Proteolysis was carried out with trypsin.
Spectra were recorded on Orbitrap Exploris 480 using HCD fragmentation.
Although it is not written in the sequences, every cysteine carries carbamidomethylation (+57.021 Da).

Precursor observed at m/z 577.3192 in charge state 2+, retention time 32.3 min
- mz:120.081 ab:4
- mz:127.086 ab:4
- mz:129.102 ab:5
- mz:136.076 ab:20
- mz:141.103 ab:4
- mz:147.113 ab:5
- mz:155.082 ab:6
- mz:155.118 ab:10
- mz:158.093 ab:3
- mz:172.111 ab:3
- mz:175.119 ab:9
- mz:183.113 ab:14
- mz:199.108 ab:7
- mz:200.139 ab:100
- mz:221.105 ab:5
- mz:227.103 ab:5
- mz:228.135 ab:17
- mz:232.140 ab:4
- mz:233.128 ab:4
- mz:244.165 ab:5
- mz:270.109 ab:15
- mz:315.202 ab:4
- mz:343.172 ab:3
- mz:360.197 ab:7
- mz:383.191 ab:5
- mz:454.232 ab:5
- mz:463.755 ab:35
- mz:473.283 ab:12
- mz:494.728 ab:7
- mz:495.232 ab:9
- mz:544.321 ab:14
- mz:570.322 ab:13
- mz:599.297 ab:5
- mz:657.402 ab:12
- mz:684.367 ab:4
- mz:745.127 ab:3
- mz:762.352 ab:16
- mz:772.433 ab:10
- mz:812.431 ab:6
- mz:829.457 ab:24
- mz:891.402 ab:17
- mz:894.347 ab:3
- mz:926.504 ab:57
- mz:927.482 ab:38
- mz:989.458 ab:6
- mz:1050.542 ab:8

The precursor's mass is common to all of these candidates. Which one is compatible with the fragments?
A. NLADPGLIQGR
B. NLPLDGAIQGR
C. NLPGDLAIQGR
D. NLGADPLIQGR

Option C. Matched b and y fragment ions: 7 for A, 9 for B, 11 for C and 7 for D.

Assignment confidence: 99%
Annotation:
200.139 → a2
926.504 → y9
463.755 → y9 2+
829.457 → y8
228.135 → b2
270.109 → internal-PGD
544.321 → y5
657.402 → y6
473.283 → y4
772.433 → y7
175.119 → y1
360.197 → y3
155.082 → internal-PG
812.431 → y8-NH3
383.191 → internal-LPGD
454.232 → internal-PGDLA
232.140 → y2
127.086 → internal-PG-CO
158.093 → y1-NH3
343.172 → y3-NH3